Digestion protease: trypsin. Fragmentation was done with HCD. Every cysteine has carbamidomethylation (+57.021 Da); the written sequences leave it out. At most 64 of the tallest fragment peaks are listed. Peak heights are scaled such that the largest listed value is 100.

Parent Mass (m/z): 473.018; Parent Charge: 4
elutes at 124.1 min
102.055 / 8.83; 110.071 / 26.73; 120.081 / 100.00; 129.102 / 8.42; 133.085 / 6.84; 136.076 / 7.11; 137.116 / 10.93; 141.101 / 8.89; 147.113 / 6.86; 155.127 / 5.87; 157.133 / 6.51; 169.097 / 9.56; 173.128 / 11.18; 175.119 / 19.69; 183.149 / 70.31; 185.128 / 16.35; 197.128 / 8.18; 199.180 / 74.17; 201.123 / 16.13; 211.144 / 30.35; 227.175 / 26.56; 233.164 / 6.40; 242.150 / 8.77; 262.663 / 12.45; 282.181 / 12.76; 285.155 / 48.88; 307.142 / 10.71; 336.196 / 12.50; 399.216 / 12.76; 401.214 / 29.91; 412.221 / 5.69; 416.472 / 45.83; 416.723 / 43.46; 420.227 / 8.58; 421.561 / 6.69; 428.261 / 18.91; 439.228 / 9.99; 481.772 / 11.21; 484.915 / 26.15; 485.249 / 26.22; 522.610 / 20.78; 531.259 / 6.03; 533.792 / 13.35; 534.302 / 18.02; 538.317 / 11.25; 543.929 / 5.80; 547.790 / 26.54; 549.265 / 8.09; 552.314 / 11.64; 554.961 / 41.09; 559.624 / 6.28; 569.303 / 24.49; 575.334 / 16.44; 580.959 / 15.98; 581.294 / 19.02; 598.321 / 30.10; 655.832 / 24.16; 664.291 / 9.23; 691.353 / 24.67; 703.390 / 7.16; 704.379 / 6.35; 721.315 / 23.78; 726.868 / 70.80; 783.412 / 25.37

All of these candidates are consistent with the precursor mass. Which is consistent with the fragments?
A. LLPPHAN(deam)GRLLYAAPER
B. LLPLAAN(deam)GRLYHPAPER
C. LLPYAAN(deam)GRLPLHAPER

Candidate B.

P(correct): 99%
Peak annotations:
immonium E: 102.055
immonium H: 110.071
immonium Y: 136.076
int(PA-CO): 141.101
int(LA-CO): 157.133
int(PA): 169.097
y1+: 175.119
int(LP-CO): 183.149
int(LA): 185.128
a2+: 199.180
int(LP): 211.144
b2+: 227.175
int(PLA): 282.181
y5++: 285.155
y10+++: 399.216
y3+: 401.214
y15++++: 416.472
y15++++ isotope: 416.723
y13+++: 484.915
y13+++ isotope: 485.249
y14+++: 522.610
y15+++: 554.961
y5+: 569.303
y10++: 598.321
y11++: 655.832
y12++: 691.353
y13++: 726.868
y14++: 783.412